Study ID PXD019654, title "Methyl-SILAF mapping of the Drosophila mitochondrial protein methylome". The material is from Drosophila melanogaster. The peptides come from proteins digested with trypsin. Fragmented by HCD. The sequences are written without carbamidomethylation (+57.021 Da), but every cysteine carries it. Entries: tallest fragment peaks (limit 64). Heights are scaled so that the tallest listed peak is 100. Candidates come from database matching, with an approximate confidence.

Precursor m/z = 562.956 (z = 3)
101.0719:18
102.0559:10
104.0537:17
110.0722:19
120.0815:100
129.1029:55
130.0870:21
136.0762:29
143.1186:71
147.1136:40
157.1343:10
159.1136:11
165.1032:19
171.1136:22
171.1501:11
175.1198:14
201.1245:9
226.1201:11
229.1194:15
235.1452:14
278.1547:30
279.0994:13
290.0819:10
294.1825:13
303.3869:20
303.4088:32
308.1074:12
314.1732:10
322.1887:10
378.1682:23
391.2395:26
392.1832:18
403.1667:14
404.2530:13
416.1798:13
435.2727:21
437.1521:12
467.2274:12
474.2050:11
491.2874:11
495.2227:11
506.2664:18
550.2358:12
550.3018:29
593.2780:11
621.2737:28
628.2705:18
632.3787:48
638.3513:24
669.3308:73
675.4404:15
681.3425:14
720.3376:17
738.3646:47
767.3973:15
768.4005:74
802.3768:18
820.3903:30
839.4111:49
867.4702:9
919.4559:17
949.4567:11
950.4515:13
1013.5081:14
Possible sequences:
* GLGN(deam)KDFSVVYDLMK [85%]
Molecular formula: C76H119N17O24S
Explained intensity: 51%
Bonds covered: 8 of 14
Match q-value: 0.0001
Neutral mass: 1685.846 Da
Ions assigned:
immonium M: 104.05
immonium F: 120.08
y1-H2O: 129.10
y1-NH3: 130.09
immonium Y: 136.08
a2: 143.12
y1: 147.11
b2: 171.11
int. DL-CO: 201.12
int. DL: 229.12
y2: 278.15
int. YD: 279.10
int. VYD: 378.17
y3: 391.24
int. YDL: 392.18
int. GN(deam)KD: 416.18
y4: 506.27
y5: 669.33
y6: 768.40
b8-H2O: 802.38
b8: 820.39
y7: 867.47
b9: 919.46